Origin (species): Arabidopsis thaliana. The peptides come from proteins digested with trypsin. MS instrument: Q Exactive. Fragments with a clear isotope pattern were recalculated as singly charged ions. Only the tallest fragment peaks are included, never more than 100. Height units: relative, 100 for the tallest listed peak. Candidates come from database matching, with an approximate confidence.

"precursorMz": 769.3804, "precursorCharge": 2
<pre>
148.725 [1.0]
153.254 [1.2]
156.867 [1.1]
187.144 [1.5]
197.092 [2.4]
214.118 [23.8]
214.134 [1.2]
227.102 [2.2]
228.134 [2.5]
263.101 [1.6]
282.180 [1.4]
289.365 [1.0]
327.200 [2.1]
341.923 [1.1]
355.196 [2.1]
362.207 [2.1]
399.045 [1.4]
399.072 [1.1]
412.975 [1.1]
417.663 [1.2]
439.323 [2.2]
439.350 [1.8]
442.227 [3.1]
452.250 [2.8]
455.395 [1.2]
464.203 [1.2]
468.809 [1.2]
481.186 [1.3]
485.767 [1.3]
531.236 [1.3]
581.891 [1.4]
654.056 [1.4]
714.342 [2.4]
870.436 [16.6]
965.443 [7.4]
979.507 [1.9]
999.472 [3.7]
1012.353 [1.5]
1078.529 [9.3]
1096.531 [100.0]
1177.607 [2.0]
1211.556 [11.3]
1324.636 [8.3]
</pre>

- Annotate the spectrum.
  y4 452.250
y6 +FD 714.342
y8 +GV 870.436
y9 +E 999.472
y10 +P 1096.531
y11 +D 1211.556
y12 +L 1324.636
b2 +VN 214.118
b3 +L 327.200
b4 +D 442.227
y10-H2O 1078.529
b2-NH3 197.092
int(PE) 227.102
int(NL) 228.134
int(FD) 263.101

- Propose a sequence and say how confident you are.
  VNLDPEGVFDFSAK (0.99)

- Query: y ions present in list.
  y4, y6, y8, y9, y10, y11 and y12.